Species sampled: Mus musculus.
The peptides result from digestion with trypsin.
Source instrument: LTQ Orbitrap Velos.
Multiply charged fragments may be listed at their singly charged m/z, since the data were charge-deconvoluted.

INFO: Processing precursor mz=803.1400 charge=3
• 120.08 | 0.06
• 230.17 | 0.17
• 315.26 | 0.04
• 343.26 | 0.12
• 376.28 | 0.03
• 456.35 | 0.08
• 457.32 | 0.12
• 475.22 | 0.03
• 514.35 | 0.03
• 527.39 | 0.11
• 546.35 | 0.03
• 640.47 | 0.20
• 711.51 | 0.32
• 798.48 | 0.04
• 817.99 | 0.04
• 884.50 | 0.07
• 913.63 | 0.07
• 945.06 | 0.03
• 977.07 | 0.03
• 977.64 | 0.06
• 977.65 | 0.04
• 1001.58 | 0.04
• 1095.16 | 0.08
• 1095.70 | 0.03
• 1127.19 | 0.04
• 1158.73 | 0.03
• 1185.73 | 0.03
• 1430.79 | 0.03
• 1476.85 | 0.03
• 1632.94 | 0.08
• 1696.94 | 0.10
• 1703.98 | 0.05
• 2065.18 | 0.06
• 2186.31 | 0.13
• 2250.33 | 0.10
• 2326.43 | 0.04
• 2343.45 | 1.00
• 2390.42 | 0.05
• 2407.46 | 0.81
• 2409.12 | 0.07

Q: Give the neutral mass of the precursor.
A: First m/z − 1.00728, then × 3: 2406.398 Da.

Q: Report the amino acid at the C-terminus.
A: Residue: lysine (K).

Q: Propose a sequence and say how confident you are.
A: [TMT6plex]-ILALAPTFEMNPM[Oxidation]K[TMT6plex]K[TMT6plex]
Assignment confidence: 99%

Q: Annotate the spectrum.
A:
  2407.46 parent
  711.51 b5
  640.47 b4
  230.17 whole tag
  343.26 b1
  527.39 b3
  1696.94 y10
  456.35 b2
  1632.94 y10-CH4SO
  913.63 y4-CH4SO
  884.50 y11++
  977.64 y4
  2065.18 y14
  120.08 immonium F
  1703.98 y11-CH4SO
  315.26 a1
  1158.73 y6-CH4SO
  376.28 y1
  1185.73 b9
  546.35 y5++

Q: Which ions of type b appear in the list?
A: b1, b2, b3, b4, b5 and b9.

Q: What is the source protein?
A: Contactin-1 (Cntn1, P12960), residues 408 to 422.